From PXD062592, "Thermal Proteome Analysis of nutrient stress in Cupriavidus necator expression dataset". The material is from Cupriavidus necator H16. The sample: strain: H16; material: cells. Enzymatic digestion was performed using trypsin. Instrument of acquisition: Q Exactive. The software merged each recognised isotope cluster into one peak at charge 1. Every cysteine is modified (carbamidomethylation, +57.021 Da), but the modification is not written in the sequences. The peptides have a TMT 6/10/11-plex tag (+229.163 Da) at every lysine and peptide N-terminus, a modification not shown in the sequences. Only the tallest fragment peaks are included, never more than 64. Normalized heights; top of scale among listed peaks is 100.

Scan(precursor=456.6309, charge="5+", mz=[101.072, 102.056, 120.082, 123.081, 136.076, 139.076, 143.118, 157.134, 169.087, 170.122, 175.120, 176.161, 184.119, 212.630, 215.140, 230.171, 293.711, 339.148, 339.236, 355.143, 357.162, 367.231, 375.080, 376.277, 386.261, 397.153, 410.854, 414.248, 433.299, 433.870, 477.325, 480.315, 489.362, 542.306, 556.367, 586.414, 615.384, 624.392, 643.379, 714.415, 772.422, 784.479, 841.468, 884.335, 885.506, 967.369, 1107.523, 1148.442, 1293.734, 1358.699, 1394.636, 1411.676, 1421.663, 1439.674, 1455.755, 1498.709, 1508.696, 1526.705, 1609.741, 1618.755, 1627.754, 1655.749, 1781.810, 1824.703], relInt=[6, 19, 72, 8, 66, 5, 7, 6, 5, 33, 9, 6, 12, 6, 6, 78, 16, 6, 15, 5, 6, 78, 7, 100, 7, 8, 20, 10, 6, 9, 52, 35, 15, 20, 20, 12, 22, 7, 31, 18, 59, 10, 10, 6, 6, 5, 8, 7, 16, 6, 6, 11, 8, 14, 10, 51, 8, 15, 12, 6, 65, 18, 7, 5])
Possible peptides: {"HLYEIASETQSEFTK and a calcium ion in place of two protons (+37.947 Da), position not fixed by the fragments": "90%"}
Organism: Cupriavidus necator
Matched peaks: imm. Q 101.072; imm. E 102.056; imm. F 120.082; imm. Y 136.076; b1++ 184.119; intact tag 230.171; a1 339.236; b1 367.231; y1 376.277; y2 477.325; b2 480.315; a3 615.384; y3 624.392; b3 643.379; b4 772.422; b5 885.506; y10 1394.636; a10 1411.676; b10-H2O 1421.663; b10 1439.674; a11 1498.709; b11-H2O 1508.696; b11 1526.705; y12-H2O 1618.755; a12 1627.754; b12 1655.749; y13-H2O 1781.810